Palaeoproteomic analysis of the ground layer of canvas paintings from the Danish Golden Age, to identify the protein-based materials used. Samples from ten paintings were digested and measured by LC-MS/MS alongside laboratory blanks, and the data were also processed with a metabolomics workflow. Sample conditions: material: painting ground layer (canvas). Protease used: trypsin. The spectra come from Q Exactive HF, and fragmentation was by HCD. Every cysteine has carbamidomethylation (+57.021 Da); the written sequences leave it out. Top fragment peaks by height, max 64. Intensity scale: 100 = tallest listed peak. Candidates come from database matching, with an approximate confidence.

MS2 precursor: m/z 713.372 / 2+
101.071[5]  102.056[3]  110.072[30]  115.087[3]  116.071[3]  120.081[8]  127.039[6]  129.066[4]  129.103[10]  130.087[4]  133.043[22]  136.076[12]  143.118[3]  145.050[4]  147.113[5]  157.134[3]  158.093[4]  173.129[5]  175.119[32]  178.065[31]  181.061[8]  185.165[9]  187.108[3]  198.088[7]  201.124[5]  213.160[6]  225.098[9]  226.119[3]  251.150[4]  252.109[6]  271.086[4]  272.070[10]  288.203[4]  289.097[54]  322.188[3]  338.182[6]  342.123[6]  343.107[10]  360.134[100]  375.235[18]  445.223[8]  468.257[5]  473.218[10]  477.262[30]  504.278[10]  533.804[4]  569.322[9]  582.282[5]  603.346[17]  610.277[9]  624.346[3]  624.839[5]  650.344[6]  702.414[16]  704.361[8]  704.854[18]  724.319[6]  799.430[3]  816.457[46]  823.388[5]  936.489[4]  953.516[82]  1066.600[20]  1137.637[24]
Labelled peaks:
y1 +R 175.119
y2 +I 288.203
y3 +S 375.235
y4 +E 504.278
y5 +V 603.346
y6 +V 702.414
y7 +N 816.457
y8 +H 953.516
y8²⁺ 477.262
y9 +I 1066.600
y9²⁺ 533.804
y10 +A 1137.637
y10²⁺ 569.322
b2 +CQ 289.097
b3 +A 360.134
b4 +I 473.218
b5 +H 610.277
b6 +N 724.319
b7 +V 823.388
y1-NH3 158.093
y7-NH3 799.430
y8-NH3 936.489
y8-H2O²⁺ 468.257
y11-H2O²⁺ 624.346
y11-NH3²⁺ 624.839
b2-H2O 271.086
b2-NH3 272.070
b3-H2O 342.123
b3-NH3 343.107
a1 133.043
a4 445.223
a5 582.282
precursor-H2O²⁺ 704.361
precursor-NH3²⁺ 704.854
internal SI-CO 173.129
internal SI 201.124
internal IH 251.150
internal HN 252.109
internal AIH 322.188
imm(Q) 101.071
imm(E) 102.056
imm(H) 110.072
Best match: CQAIHNVVESIR
Posterior probability: 99%
Mods: only the fixed ones; Chemical formula: C59H100N20O19S; Theoretical neutral mass: 1424.7194 Da; Share of listed intensity explained: 81%; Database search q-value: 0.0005; Residues the ladder does not order: C1-Q2